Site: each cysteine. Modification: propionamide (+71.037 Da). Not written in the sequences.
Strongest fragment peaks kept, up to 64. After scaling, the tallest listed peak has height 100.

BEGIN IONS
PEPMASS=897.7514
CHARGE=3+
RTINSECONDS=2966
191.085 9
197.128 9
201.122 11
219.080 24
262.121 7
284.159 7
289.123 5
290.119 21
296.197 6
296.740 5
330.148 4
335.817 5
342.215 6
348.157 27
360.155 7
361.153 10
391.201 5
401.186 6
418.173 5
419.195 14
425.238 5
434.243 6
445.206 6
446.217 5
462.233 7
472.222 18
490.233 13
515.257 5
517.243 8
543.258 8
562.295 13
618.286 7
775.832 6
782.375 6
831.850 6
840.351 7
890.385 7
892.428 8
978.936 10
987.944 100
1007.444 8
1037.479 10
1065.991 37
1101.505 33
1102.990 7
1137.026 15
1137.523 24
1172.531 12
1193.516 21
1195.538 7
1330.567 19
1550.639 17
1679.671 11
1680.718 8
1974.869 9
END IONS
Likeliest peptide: SIM[Oxidation]AAAGVPVVEGYHGEDQSDQCLK
P(correct): 99%
Not ruled out: none in contention
Modifications: oxidation on M3
Cleavages seen: 15 of 24
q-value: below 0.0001
From protein: Methylcrotonoyl-CoA carboxylase subunit alpha, mitochondrial (MCCC1, E1BGC1)
Residues: 192-216
Observed mass: 2690.232 Da
Ion assignments:
- 434.243: y3
- 562.295: y4
- 892.428: y7
- 1007.444: y8
- 1193.516: y10
- 1330.567: y11
- 1550.639: y13
- 775.832: y13++
- 1679.671: y14
- 840.351: y14++
- 1974.869: y17
- 987.944: y17++
- 1037.479: y18++
- 1065.991: y19++
- 1101.505: y20++
- 1137.026: y21++
- 1172.531: y22++
- 201.122: b2
- 348.157: b3
- 419.195: b4
- 490.233: b5
- 618.286: b7
- 831.850: y14-NH3++
- 978.936: y17-H2O++
- 284.159: b3-CH4SO
- 330.148: b3-H2O
- 401.186: b4-H2O
- 472.222: b5-H2O
- 543.258: b6-H2O
- 391.201: a4
- 462.233: a5
- 191.085: M[Oxidation]A-CO internal
- 197.128: VP internal
- 219.080: M[Oxidation]A internal
- 290.119: M[Oxidation]AA internal
- 296.197: VPV internal
- 361.153: M[Oxidation]AAA internal
- 425.238: PVVE internal
- 1137.523: y21++ isotope

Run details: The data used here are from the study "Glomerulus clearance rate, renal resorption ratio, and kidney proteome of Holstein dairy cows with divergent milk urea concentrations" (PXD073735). This one is from Bos taurus. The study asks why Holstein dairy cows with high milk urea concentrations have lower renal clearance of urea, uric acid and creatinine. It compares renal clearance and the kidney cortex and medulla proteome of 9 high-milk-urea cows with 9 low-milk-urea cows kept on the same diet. Proteolysis: trypsin. The peptides were measured on Q Exactive HF.